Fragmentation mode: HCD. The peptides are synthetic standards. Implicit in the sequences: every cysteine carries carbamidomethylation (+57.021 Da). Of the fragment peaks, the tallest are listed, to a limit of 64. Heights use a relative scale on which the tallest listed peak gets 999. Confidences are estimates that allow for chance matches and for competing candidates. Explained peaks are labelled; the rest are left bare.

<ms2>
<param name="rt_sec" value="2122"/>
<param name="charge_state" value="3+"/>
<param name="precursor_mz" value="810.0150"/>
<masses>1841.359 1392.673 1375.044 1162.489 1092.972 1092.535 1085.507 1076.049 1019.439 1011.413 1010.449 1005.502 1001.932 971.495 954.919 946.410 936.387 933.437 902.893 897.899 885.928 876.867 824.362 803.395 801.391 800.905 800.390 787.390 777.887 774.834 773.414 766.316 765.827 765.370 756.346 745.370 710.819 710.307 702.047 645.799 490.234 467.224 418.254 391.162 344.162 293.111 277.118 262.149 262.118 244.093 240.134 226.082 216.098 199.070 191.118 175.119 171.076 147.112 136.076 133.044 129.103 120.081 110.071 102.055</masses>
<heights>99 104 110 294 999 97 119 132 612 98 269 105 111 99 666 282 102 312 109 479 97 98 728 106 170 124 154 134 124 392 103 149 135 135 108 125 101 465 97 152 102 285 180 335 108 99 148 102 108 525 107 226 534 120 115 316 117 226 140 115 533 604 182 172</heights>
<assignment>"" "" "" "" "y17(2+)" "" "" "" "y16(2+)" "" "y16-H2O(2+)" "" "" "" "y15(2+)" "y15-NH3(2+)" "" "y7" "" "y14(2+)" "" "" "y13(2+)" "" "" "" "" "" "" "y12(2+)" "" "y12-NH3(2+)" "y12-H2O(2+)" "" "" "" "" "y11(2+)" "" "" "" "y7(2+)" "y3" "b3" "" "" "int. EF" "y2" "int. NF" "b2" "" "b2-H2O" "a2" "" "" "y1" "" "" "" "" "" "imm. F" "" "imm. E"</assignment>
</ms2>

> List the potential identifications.
  NEFENFVEEQNDEQEERSR (99%)

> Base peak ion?
It is y17(2+) at m/z 1092.972: the last 17 residues (FENFVEEQNDEQEERSR), charge 2+.

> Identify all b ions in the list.
b2 and b3.